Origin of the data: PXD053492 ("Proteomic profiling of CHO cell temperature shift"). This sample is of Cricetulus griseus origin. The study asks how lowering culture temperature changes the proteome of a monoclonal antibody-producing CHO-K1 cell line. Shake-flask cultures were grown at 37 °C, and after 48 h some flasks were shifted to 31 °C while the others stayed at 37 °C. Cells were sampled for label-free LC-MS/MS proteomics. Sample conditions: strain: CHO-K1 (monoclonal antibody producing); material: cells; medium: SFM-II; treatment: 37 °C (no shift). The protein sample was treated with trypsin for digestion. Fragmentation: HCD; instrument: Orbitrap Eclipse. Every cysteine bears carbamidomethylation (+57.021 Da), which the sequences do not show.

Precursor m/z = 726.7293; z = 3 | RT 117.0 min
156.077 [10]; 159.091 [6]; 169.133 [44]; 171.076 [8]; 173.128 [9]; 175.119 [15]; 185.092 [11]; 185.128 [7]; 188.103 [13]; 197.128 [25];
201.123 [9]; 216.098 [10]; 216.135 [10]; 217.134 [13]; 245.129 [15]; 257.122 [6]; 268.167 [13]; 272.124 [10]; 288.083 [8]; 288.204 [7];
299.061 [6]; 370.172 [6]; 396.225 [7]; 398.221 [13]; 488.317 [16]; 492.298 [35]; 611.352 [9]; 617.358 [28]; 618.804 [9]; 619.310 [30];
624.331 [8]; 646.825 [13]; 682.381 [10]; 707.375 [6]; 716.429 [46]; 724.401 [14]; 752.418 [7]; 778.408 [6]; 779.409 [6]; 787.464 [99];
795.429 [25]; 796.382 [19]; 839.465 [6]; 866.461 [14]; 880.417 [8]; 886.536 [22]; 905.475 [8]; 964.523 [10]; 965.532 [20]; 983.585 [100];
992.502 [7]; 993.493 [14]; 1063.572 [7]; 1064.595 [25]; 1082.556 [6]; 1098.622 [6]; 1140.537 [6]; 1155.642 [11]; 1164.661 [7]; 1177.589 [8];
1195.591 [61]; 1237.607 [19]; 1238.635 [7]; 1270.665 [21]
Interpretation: (ac)-AASKPLNALDGDPVAVESLLR
Assignment confidence: confident
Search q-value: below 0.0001
Stretches of unproven order: A1-A2, K4-N7, S18-L19
Assignments:
169.133	int(PV-CO)
173.128	int(SL-CO)
175.119	y1
185.092	b2
185.128	int(AL)
197.128	int(PV)
201.123	int(SL)
216.135	int(SK)
268.167	int(PVA)
272.124	b3
288.083	int(DGD)
288.204	y2
396.225	int(PLNA)
398.221	b8^2
488.317	y4
492.298	y9^2
617.358	y5
624.331	int(PLNALD)
646.825	b13^2
707.375	b7-NH3
716.429	y6
724.401	b7
778.408	b8-NH3
787.464	y7
795.429	b8
886.536	y8
983.585	y9
1098.622	y10
1155.642	y11
1177.589	b12-H2O
1195.591	b12
1270.665	y12